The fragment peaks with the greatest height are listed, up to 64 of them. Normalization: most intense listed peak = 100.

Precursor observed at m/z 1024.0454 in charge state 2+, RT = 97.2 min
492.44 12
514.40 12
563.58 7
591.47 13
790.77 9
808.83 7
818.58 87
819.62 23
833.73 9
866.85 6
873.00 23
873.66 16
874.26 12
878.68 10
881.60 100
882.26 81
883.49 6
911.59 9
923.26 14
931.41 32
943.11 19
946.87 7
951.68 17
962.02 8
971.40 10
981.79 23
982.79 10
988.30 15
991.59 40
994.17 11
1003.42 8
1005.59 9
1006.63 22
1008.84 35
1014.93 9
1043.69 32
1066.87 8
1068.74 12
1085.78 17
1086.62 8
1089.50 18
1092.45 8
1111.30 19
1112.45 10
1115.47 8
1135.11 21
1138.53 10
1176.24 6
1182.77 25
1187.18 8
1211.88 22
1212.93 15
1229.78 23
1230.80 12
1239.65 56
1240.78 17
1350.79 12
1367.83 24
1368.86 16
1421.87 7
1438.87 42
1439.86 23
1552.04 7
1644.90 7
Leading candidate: VSVPLIAQGNSYPSE[Carbamidomethyl]TTVK
Reliability: medium, 65%
Measured neutral mass: 2046.076 Da
What each peak is:
- b6-H2O, 591.47
- b8-H2O, 790.77
- b8, 808.83
- y7, 818.58
- y7 iso1, 819.62
- y16^2+, 881.60
- y17^2+, 931.41
- a10, 951.68
- y8, 981.79
- y8 iso1, 982.79
- b11, 1066.87
- y9, 1068.74
- y10, 1182.77
- b12-H2O, 1211.88
- b12-H2O iso1, 1212.93
- b12, 1229.78
- b12 iso1, 1230.80
- y11, 1239.65
- y11 iso1, 1240.78
- y12-NH3, 1350.79
- y12, 1367.83
- y12 iso1, 1368.86
- y13-NH3, 1421.87
- y13, 1438.87
- y13 iso1, 1439.86
- y14, 1552.04

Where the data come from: Taxon: Homo sapiens. The study compares the proteome of ruptured (ulcerated) regions of human carotid atherosclerotic plaques with stable plaque tissue from the same specimens, using the PROTOMAP approach. Recorded for this sample: material: carotid atherosclerotic plaque tissue; clinical group: carotid atherosclerosis; method: SDS-PAGE in-gel tryptic digest, label-free LC-MS/MS; fraction: gel band 1. Digest: trypsin. These are CID spectra. Expect fragment mass errors of up to 0.5 m/z.